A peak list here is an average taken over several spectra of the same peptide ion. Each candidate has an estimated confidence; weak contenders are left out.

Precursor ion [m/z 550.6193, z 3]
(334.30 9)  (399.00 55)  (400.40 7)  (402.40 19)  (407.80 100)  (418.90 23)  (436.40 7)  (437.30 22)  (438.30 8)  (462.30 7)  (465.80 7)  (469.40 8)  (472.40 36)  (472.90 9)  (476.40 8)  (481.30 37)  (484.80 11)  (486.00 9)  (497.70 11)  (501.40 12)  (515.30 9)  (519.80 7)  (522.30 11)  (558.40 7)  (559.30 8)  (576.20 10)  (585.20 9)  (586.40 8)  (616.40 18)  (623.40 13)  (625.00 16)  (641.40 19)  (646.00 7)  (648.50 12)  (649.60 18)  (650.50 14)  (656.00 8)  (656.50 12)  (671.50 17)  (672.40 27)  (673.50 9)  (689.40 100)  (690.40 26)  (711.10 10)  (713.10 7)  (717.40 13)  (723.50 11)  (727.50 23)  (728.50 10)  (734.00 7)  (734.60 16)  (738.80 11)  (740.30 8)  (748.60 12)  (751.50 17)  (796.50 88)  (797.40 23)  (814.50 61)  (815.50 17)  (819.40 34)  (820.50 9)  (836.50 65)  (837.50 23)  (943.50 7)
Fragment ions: 402.40 [y3], 501.40 [y4], 616.40 [y5], 717.40 [y6], 814.50 [y7], 407.80 [y7^2], 481.30 [y8^2], 334.30 [b2], 462.30 [b3], 689.40 [b5], 836.50 [b6], 418.90 [b6^2], 625.00 [b10^2], 943.50 [y8-H2O], 558.40 [b4-H2O], 559.30 [b4-NH3], 672.40 [b5-NH3], 673.50 [b5-NH3+i], 690.40 [b5+i], 815.50 [y7+i], 837.50 [b6+i]
Ranking:
- WFQNLFPTDVVQR, probability 99%
Chemical formula: C78H112N20O20; Theoretical neutral mass: 1648.8362 Da; Source protein: Putative alanine aminotransferase (alt1, Q10334); Taxon: Schizosaccharomyces pombe

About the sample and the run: The sample material stems from Schizosaccharomyces pombe. How were the ions fragmented? By CID. Fragment tolerance: 0.5 m/z.